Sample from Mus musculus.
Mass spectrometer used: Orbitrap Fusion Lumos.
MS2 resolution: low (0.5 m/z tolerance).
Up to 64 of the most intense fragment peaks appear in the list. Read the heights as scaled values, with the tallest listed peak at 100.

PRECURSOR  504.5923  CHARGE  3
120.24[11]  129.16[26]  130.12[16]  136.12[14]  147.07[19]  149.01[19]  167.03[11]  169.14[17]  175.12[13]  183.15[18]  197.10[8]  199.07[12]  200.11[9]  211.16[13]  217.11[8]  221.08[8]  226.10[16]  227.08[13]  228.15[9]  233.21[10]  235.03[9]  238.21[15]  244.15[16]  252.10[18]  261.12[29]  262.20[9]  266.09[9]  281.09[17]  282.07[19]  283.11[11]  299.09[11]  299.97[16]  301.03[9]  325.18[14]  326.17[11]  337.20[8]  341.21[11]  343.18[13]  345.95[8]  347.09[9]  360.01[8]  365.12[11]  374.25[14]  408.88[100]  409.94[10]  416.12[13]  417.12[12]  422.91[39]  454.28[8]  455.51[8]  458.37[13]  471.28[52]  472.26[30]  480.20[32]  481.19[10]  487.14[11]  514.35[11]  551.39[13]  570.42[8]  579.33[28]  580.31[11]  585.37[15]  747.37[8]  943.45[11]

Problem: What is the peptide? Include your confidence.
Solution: HNLDVVS[+79.9663]PVPINK
Reliability: 99%

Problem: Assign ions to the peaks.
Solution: 147.07: y1; 183.15: b3 2+; 235.03: b2-NH3; 244.15: y2-NH3; 252.10: b2; 261.12: y2; 337.20: a3; 365.12: b3; 374.25: y3; 408.88: y7-H2O 2+; 422.91: b8-H3PO4 2+; 454.28: y4-NH3; 471.28: y4; 480.20: b4; 481.19: b4 isotope; 570.42: y5; 579.33: b5; 580.31: b5 isotope; 747.37: b7-H3PO4; 943.45: b9-H3PO4

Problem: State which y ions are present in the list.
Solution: y1, y2, y3, y4 and y5.

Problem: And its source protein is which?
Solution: Rho GTPase-activating protein 5 (Arhgap5, P97393), residues 759 to 771.